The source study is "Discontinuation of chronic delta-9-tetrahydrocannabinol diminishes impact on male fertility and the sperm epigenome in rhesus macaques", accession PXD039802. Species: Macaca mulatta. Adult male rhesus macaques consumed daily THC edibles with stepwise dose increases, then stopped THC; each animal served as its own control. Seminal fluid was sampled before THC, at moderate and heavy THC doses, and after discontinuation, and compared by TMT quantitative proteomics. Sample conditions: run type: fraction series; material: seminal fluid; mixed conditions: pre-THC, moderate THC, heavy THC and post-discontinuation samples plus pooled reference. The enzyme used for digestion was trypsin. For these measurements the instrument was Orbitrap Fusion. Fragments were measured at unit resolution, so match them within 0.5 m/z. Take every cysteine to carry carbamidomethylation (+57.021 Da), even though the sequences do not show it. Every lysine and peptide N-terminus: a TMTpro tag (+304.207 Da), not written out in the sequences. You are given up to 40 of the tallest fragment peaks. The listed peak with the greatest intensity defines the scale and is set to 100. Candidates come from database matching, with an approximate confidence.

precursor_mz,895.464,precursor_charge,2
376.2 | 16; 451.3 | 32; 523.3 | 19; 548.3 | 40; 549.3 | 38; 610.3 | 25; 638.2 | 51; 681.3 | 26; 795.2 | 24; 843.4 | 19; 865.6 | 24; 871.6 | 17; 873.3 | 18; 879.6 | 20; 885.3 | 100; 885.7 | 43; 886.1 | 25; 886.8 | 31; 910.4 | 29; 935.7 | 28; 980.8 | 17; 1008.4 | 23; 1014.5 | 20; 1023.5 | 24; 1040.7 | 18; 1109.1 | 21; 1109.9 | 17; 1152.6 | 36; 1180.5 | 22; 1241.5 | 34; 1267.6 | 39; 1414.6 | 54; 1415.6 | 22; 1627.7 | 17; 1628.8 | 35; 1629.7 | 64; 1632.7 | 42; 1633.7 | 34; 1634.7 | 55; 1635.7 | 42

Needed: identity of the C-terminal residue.
Arginine (R).

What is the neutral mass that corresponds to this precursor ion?
It is 1788.913 Da, since (m/z − 1.00728) × 2 gives that value.

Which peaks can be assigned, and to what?
376.2: b1; 523.3: b2; 610.3: b3; 638.2: y5; 681.3: b4; 910.4: b7; 1008.4: y9; 1023.5: b8; 1152.6: b9; 1180.5: y11; 1267.6: y12; 1414.6: y13; 1415.6: y13 M+1

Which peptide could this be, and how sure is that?
AFSATGALEGQMFR [very high, 99%]